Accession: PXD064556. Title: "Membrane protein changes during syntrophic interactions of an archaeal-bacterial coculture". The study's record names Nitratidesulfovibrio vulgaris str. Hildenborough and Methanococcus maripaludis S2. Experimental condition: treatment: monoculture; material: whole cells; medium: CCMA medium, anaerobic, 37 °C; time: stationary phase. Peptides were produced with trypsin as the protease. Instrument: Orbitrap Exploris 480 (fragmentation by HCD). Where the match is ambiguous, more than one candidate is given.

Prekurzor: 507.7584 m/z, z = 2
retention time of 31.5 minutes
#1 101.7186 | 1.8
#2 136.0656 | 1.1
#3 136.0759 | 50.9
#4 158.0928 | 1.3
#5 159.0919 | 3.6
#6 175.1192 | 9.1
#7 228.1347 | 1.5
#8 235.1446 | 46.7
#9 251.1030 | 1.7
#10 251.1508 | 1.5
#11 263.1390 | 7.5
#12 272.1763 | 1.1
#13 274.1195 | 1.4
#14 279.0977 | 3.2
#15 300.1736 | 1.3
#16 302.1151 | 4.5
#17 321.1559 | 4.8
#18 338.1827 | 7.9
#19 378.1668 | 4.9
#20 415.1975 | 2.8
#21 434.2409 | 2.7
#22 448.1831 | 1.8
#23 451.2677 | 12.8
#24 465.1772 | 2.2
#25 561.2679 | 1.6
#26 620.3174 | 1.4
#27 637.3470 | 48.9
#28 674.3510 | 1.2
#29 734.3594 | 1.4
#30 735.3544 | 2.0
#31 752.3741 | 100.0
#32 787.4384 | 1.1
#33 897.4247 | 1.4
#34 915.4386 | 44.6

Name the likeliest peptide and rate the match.
VYDWLYR
ID confidence: 99%

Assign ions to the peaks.
ion	m/z
Y immonium	136.0759
y1-NH3+	158.0928
W immonium	159.0919
y1+	175.1192
a2+	235.1446
internal YD-CO	251.1030
b2+	263.1390
internal WL-CO	272.1763
internal DW-CO	274.1195
internal YD	279.0977
internal WL	300.1736
internal DW	302.1151
y2-NH3+	321.1559
y2+	338.1827
b3+	378.1668
internal DWL	415.1975
y3-NH3+	434.2409
y3+	451.2677
internal YDW	465.1772
y4-NH3+	620.3174
y4+	637.3470
y5-H2O+	734.3594
y5-NH3+	735.3544
y5+	752.3741
y6-H2O+	897.4247
y6+	915.4386